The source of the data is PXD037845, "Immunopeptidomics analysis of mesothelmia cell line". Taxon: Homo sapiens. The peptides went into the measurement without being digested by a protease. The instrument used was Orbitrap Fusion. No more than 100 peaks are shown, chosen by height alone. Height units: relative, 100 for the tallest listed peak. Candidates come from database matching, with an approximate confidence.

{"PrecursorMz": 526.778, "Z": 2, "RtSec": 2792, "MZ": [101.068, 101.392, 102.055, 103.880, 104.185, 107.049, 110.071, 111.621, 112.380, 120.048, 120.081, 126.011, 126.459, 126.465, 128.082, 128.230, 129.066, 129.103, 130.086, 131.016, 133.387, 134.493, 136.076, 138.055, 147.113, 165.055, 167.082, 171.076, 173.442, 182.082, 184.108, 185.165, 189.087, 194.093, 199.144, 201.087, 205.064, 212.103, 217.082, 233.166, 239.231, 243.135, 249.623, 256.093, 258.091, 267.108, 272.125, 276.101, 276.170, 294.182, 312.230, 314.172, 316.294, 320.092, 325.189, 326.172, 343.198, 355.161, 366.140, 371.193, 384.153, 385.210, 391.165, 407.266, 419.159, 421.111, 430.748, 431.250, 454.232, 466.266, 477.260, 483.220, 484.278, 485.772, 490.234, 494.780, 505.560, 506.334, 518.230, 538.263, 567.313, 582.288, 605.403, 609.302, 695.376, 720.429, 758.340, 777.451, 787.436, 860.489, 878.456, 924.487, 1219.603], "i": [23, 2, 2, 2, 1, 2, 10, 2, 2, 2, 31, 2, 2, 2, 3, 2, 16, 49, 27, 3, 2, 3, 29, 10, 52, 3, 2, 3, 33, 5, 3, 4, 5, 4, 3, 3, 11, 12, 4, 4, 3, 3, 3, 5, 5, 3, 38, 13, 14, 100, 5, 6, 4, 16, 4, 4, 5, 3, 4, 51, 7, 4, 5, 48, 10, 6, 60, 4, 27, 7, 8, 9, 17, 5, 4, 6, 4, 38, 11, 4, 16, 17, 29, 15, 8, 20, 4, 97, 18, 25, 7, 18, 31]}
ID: GAM(+15.99)GDVVIFK [secure]
Formula: C47H77N11O14S; Calculated mass: 1051.5372 Da; Matched intensity: 64%; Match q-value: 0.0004; Protein: Protein TASOR (TASOR, Q9UK61); Species: Homo sapiens; Residues the ladder does not order: G1-A2
Peak annotations: y2 (294.182); y7 (777.451); y1 (147.113); internal GDVV (371.193); y1-H2O (129.103); y3 (407.266); y4 (506.334); internal GDV (272.125); immonium F (120.081); y5 (605.403); y8-NH3^2 (454.232); y1-NH3 (130.086); y8-CH4SO (860.489); y6 (720.429); y8 (924.487); b7-CH4SO (582.288); internal M(+15.99)GD (320.092); b2 (129.066); y2-H2O (276.170); b3 (276.101); b3-CH4SO (212.103); internal M(+15.99)G (205.064); internal M(+15.99)GDV (419.159); b6-CH4SO (483.220); b8-CH4SO (695.376); b5-CH4SO (384.153); internal DVV (314.172); precursor-CH4SO^2 (494.780); internal VVI (312.230); b3-H2O (258.091); internal VV (199.144)